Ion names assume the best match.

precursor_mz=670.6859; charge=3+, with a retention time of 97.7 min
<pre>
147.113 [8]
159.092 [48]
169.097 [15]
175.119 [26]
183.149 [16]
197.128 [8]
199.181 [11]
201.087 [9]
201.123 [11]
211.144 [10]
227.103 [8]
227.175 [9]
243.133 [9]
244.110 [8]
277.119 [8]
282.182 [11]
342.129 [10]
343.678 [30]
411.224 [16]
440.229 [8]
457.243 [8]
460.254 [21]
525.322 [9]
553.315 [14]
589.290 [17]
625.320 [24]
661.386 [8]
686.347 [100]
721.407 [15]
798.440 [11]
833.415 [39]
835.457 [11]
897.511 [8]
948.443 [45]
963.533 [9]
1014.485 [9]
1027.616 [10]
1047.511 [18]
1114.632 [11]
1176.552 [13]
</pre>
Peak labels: 175.12 y1+ +R, 460.25 y4+ +GID, 589.29 y5+ +E, 686.35 y6+ +P, 343.68 y6++, 833.42 y7+ +F, 948.44 y8+ +D, 1047.51 y9+ +V, 1176.55 y10+ +E, 440.23 b4+, 553.32 b5+ +L, 721.41 b7+ +PA, 963.53 b9+ +IE, 525.32 a5+, 169.10 int PA, 183.15 int PL-CO, 211.14 int PL, 227.10 int PE, 243.13 int IE, 244.11 int GW, 282.18 int LPA, 411.22 int PAIE, 625.32 int PAIEVD, 159.09 imm(W)
Proposed sequence: VGWPLPAIEVDFPEGIDR, very strong
Modifications: none
Chemical formula: C94H140N22O27
Precursor error: +5.0 ppm
Matched intensity: 78%
Backbone bonds with an ion: 11 of 17
From protein: Probable ATP-dependent RNA helicase DHX37 (DHX37, Q8IY37)
Measured neutral mass: 2009.036 Da
Order not shown by the fragments: V1-P4, P6-A7, G15-D17

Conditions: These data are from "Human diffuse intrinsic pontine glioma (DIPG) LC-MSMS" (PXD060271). Source species: Homo sapiens. Experimental condition: material: cells; extract: anti-Flag immunoprecipitation. Proteins were cut into peptides with trypsin. The instrument in this experiment was Q Exactive HF; ions were fragmented by HCD.